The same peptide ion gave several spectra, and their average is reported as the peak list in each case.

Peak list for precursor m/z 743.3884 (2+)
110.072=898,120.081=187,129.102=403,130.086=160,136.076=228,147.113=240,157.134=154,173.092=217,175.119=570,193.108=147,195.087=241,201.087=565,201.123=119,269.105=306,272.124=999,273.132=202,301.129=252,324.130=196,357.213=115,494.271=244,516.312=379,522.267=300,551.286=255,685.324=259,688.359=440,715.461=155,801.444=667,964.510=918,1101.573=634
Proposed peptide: AEAIHYIGDLVQ[Deamidated]R (near certain, 99%)
Modified residues: deamidation on Q12 | Formula: C66H104N18O21 | Calculated monoisotopic mass: 1484.7623 Da | Explained intensity: 77% | Organism: Escherichia coli
Peak assignments:
- y1, 175.119
- y4, 516.312
- y6, 688.359
- y7, 801.444
- y8, 964.510
- y9, 1101.573
- y9²⁺, 551.286
- b2, 201.087
- b3, 272.124
- b5, 522.267
- b6, 685.324
- a2, 173.092
- a5, 494.271
- int(HY-CO), 273.132
- int(HY), 301.129
- Imm-H, 110.072
- Imm-Y, 136.076

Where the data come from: Biological source: Escherichia coli. The data were collected using HCD fragmentation.